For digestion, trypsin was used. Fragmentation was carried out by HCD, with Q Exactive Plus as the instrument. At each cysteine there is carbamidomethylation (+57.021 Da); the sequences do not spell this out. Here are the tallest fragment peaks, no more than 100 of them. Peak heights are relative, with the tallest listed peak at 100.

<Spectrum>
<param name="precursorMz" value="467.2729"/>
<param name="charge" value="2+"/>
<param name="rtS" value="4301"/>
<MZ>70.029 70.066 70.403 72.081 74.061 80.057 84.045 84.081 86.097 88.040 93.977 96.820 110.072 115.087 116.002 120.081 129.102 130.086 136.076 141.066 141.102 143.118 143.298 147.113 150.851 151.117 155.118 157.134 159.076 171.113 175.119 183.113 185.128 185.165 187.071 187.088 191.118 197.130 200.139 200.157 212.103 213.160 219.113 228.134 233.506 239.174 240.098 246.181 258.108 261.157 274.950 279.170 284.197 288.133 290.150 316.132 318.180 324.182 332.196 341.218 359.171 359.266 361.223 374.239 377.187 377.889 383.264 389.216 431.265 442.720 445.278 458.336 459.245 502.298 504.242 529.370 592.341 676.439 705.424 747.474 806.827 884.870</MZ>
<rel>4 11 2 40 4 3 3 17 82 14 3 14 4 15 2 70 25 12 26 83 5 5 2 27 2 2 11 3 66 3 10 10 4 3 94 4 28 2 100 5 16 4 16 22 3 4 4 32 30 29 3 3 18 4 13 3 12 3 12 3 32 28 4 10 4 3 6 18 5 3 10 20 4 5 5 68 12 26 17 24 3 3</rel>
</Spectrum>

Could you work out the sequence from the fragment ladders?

The 2+ precursor ion, m/z 467.2729, has neutral mass 932.531 Da.

y series, reading in from the C-terminus, initial value water plus a proton (19.018):
y1 147.113: +128.095 = K
y2 246.181: +99.068 = V
y3 359.266: +113.085 = L/I
y4 458.336: +99.070 = V
y5 529.370: +71.034 = A
y6 676.439: +147.069 = F
y7 747.474: +71.035 = A
Remainder from the last y ion to MH+: 186.06 = a gap (could be W, or A + D, or E + G, in either order)

b series read N-terminus first; origin at a proton (1.007):
b? 187.071: +186.064 = a gap (could be W, or A + D, or E + G, in either order)
b? 258.108: +71.037 = A

That gives [186.064]AFAVLVK; these steps do not settle the rest. L = Leu or Ile.

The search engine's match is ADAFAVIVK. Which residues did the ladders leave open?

AD accounts for the 186.064 gap (calc. 186.064).
Calculated mass 932.533 Da; observed 932.531 Da.

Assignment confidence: 0.99
Identified fragments: 147.113 y1+, 246.181 y2+, 359.266 y3+, 458.336 y4+, 529.370 y5+, 676.439 y6+, 747.474 y7+, 374.239 y7++, 187.071 b2+, 258.108 b3+, 129.102 y1-H2O+, 130.086 y1-NH3+, 240.098 b3-H2O+, 159.076 a2+, 143.118 int. AV-CO, 171.113 int. AV, 185.165 int. VI-CO, 191.118 int. AF-CO, 213.160 int. VI, 219.113 int. AF, 284.197 int. AVI, 290.150 int. AFA, 318.180 int. FAV, 383.264 int. AVIV, 389.216 int. AFAV, 431.265 int. FAVI, 72.081 imm(V), 84.081 imm(K-NH3), 86.097 imm(L/I), 88.040 imm(D), 120.081 imm(F)